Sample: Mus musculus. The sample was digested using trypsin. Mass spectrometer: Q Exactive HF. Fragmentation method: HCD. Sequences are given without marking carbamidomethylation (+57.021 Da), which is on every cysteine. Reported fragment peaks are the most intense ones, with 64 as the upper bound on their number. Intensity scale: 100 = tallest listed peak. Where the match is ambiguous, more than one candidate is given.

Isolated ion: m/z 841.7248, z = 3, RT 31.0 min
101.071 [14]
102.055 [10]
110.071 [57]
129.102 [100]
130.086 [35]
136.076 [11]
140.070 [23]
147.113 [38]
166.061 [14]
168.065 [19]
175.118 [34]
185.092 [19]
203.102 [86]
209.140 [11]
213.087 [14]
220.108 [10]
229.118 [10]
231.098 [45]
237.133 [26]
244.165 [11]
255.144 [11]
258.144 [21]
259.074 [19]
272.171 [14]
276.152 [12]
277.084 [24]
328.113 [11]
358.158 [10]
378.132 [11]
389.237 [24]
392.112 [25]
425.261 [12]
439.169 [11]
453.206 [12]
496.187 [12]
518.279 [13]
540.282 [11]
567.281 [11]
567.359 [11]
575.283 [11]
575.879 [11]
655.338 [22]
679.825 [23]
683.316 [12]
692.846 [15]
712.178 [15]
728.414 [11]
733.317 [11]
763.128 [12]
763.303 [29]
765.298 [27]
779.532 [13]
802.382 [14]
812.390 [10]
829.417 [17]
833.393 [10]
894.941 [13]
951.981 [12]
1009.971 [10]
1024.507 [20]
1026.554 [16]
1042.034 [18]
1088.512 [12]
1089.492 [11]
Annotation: y1 +K 147.113; y2 +E 276.152; y3 +L 389.237; y4 +E 518.279; y5 +H 655.338; y9 1026.554; y15++ 829.417; y16++ +M 894.941; b2 +TE 231.098; b3 +M(ox) 378.132; y1-H2O 129.102; y1-NH3 130.086; y2-H2O 258.144; b2-H2O 213.087; a2 203.102; int. EDL 358.158; int. M(ox)ED 392.112; int. SVHE 453.206; immonium E 102.055; immonium H 110.071
Peptide candidates:
- TEM(ox)EDLMSSKDDVGKSVHELEK, 0.90
Modifications: oxidation on M3 | Formula: C103H171N27O42S2 | Precursor mass error: +0.4 ppm | Explained intensity: 47% | Protein: Myosin-9 (Myh9, Q8VDD5) | Observed mass: 2522.153 Da | Order not shown by the fragments: T1-E2, E4-L6, S8-V13, G14-V17